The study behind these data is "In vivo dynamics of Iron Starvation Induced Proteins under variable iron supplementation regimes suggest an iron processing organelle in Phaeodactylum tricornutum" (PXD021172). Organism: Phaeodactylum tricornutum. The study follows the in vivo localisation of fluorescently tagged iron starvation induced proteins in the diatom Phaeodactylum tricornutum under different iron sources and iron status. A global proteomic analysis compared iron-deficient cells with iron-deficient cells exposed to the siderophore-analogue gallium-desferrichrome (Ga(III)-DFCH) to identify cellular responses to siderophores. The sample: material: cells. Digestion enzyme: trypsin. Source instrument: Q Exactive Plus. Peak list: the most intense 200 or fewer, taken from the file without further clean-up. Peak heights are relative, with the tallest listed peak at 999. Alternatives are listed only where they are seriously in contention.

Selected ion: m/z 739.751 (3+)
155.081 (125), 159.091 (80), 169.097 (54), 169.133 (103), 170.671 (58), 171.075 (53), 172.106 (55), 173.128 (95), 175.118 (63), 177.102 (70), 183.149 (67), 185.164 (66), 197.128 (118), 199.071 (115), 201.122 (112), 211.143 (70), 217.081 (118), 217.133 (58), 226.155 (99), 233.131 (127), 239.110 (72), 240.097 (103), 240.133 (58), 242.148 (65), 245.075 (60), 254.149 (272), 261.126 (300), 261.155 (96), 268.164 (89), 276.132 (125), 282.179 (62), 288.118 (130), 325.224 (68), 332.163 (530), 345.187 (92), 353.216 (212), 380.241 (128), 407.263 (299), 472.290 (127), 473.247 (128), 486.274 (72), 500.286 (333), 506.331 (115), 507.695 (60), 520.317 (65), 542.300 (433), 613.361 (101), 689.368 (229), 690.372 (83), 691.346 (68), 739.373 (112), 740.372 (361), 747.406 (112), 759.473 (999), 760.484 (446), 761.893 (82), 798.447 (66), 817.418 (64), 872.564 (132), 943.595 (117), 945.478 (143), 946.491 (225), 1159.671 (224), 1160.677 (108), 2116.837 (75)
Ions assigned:
y3 +FIK 407.263
y4 +V 506.331
y7 +PGV 759.473
y7++ 380.241
y8 +I 872.564
y9 +A 943.595
y11 +SE 1159.671
b2 +M(ox)I 261.126
b3 +A 332.163
b5 +PL 542.300
b6 +F 689.368
b7 +Q 817.418
b8 +Q 945.478
b2-CH4SO 197.128
b3-CH4SO 268.164
a2 233.131
internal PG 155.081
internal AP 169.097
internal LS-CO 173.128
internal PL-CO 183.149
internal SE-H2O 199.071
internal LS 201.122
internal PL 211.143
internal SE 217.081
internal QL 242.148
internal PGV 254.149
internal FQ 276.132
internal IAP 282.179
internal SEA 288.118
internal PGVV 353.216
internal PLFQ 486.274
internal PGVVF 500.286
b6 13C 690.372
y11 13C 1160.677
What it could be: {"M(ox)IAPLFQQLSEAIPGVVFIK": "99%"}
Mods: oxidation on M1 | Monoisotopic mass: 2216.2279 Da | Bonds covered: 12 of 19 | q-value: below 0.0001 | Neutral mass: 2216.231 Da